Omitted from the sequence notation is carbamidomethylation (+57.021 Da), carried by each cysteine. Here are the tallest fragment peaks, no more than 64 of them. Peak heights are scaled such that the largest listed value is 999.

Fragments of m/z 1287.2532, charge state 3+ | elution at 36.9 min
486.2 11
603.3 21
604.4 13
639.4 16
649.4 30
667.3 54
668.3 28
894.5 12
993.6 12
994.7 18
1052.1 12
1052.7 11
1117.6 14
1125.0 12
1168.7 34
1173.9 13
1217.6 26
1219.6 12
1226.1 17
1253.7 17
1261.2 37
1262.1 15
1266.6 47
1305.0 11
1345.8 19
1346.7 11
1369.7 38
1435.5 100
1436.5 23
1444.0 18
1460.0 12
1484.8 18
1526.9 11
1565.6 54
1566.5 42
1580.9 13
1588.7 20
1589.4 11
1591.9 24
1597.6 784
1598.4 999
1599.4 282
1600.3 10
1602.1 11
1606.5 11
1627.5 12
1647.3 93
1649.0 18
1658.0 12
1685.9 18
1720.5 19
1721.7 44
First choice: SGEM[Oxidation]FVPEVMESADTMNEGMQVVKPLITDADM[Oxidation]PTK
Confidence: 0.85
Calculated monoisotopic mass: 3858.7382 Da | Mass error: -0.1 ppm | Explained intensity: 31% | Bonds covered: 4 of 34 | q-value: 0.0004 | Precursor neutral mass: 3858.738 Da
Peak annotations: b6-18 649.4 | b6 667.3 | b6 13C 668.3 | y11 1217.6 | y23(2+) 1261.2 | b29(2+) 1591.9 | y29(2+) 1597.6

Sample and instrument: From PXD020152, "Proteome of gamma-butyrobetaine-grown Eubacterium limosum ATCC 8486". Taxon: Eubacterium limosum. Cells lysed (RIPA, urea/thiourea), TCA precipitated, reduced, alkylated, trypsin digested; online 2D LC (high-pH C18 in 8 fractions, then low-pH C18) on Orbitrap Fusion, data-dependent MS/MS. Experimental condition: strain: ATCC 8486; genome: CP019962.1; material: cells; treatment: gamma-butyrobetaine as growth substrate; dose: 50 mM; medium: defined anaerobic low salt medium. Digestion protease: trypsin. Source instrument: Orbitrap Fusion. Fragment masses are of low resolution, good to about 0.5 m/z.